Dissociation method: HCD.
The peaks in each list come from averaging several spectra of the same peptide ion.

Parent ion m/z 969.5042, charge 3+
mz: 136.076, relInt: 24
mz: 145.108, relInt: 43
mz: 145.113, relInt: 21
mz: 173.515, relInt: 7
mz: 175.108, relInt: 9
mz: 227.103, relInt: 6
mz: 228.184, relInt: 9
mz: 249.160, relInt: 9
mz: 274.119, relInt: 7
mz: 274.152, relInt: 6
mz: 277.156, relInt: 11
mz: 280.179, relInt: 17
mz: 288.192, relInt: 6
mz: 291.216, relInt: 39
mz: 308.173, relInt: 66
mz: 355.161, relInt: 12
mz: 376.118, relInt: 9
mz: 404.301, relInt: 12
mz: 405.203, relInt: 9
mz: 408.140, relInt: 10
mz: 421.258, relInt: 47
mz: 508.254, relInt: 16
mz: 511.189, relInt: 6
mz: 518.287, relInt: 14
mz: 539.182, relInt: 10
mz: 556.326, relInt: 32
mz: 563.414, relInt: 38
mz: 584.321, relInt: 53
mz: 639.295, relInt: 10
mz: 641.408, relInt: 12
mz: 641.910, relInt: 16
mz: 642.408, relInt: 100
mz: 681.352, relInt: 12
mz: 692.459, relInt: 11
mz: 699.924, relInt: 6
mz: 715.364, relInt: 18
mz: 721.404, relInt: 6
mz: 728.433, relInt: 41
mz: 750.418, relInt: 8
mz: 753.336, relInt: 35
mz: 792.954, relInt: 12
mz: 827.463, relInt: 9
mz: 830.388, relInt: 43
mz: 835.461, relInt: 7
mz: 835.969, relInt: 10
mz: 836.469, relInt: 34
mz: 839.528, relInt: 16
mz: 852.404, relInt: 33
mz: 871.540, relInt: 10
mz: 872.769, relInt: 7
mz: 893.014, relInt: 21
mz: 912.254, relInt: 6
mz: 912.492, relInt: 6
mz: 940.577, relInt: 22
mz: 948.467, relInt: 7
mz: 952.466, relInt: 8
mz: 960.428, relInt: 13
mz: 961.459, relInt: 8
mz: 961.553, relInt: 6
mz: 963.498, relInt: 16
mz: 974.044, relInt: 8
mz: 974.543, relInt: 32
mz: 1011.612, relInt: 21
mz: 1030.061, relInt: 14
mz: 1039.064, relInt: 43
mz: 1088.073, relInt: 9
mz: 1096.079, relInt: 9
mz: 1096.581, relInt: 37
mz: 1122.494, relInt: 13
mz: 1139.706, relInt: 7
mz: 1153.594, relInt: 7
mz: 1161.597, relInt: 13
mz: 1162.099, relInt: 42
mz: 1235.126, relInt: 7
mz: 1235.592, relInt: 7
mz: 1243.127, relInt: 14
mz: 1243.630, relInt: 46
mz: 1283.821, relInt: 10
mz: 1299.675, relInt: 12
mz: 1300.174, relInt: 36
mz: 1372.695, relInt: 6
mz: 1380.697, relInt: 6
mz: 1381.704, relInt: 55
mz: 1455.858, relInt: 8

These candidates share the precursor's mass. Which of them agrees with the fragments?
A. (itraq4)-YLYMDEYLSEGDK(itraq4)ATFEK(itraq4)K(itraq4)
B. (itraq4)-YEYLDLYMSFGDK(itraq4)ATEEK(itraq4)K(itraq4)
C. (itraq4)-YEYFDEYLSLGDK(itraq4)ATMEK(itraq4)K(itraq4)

Answer: A
Count the b and y ions that match: 27 for A, 8 for B and 5 for C.

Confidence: 99%
Peak labels:
- 291.22: y1+
- 563.41: y2+
- 692.46: y3+
- 839.53: y4+
- 940.58: y5+
- 1011.61: y6+
- 1283.82: y7+
- 642.41: y7++
- 699.92: y8++
- 1455.86: y9+
- 728.43: y9++
- 792.95: y10++
- 836.47: y11++
- 893.01: y12++
- 974.54: y13++
- 1039.06: y14++
- 1096.58: y15++
- 1162.10: y16++
- 1243.63: y17++
- 1300.17: y18++
- 308.17: b1+
- 421.26: b2+
- 584.32: b3+
- 715.36: b4+
- 830.39: b5+
- 1122.49: b7+
- 1235.59: b8+
- 827.46: y11-H2O++
- 1030.06: y14-H2O++
- 1088.07: y15-NH3++
- 1153.59: y16-NH3++
- 1235.13: y17-NH3++
- 280.18: a1+
- 556.33: a3+
- 963.50: prec-H2O+++
- 249.16: LY-CO internal
- 277.16: LY internal
- 376.12: MDE internal
- 408.14: DEY internal
- 539.18: YMDE internal
- 136.08: imm. Y
- 145.11: tag ion